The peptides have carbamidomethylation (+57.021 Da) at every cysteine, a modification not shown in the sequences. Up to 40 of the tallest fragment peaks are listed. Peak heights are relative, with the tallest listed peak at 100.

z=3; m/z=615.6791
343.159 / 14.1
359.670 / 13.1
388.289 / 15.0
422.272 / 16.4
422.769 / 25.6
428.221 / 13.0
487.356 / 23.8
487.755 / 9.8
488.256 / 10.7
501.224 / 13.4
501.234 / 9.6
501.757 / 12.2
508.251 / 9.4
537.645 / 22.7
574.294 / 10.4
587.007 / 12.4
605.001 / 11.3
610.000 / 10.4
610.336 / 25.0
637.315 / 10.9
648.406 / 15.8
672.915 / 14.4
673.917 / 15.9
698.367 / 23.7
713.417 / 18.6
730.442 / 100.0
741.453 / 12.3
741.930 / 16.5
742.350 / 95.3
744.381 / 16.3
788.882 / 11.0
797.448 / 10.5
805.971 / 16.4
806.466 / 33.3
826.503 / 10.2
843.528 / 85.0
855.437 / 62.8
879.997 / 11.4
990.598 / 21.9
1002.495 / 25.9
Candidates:
1. SFEHLQLFLNEVLKK (0.99)
Precursor mass error: -2.2 ppm | Explained intensity: 67% | Bonds covered: 9 of 14 | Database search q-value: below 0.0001
Peak labels:
343.159 → NEV internal
388.289 → y3+
422.272 → y7++
428.221 → b7++
487.356 → y4+
501.757 → b8++
508.251 → EHLQ internal
537.645 → y13+++
610.000 → parent-NH3+++
672.915 → y11++
713.417 → y6-NH3+
730.442 → y6+
741.453 → y12++
742.350 → b6+
797.448 → y13-NH3++
805.971 → y13++
826.503 → y7-NH3+
843.528 → y7+
855.437 → b7+
990.598 → y8+
1002.495 → b8+

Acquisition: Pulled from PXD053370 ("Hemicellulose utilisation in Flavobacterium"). Sample: Flavobacterium sp. F52. enzyme=trypsin. Spectra from Orbitrap Fusion.